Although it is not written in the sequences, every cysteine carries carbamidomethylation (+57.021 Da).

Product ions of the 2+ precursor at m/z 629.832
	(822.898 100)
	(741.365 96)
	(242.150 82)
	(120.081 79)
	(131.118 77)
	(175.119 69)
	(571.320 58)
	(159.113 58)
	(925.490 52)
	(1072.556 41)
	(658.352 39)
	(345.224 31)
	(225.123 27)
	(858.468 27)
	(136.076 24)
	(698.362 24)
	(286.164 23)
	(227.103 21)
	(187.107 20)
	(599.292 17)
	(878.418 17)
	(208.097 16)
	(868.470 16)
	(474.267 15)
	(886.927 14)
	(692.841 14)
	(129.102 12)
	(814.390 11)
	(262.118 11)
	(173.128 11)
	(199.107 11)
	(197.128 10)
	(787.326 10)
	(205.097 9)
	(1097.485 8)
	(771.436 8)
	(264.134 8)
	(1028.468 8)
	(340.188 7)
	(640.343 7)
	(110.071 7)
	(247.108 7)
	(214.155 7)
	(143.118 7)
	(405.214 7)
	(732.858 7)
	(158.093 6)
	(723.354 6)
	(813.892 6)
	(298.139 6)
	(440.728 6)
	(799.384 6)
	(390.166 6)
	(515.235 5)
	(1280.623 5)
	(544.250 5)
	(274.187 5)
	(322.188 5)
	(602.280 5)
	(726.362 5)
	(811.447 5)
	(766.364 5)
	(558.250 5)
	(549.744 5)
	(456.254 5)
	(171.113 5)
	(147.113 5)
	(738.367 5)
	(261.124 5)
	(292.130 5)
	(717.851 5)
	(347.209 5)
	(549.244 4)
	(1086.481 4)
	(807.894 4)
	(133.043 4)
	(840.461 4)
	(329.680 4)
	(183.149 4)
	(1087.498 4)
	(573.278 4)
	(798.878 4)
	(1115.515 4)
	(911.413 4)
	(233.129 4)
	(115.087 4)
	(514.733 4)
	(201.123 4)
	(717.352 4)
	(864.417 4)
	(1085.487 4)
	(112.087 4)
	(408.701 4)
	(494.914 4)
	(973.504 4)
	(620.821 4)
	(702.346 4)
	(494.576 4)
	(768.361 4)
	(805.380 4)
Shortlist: {"SVFGGLVNYFR": "99%"}
Modified residues: none
Monoisotopic mass: 1257.6506 Da
Cleavages seen: 8 of 10
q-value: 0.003
Measured neutral mass: 1257.649 Da
Order not fixed by the main ion series: S1-V2, N8-Y9
Assigned peaks: 120.081 = imm. F; 175.119 = y1; 159.113 = a2; 925.490 = y8; 1072.556 = y9; 136.076 = imm. Y; 698.362 = y5; 187.107 = b2; 599.292 = y4; 868.470 = y7; 262.118 = int(FGG); 158.093 = y1-17; 322.188 = y2; 811.447 = y6; 112.087 = imm. R-17

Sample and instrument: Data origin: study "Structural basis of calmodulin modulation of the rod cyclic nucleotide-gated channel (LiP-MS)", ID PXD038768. Sample organism: Bos taurus. Digestion was done with trypsin. The instrument was Orbitrap Exploris 480, and the fragmentation method was HCD.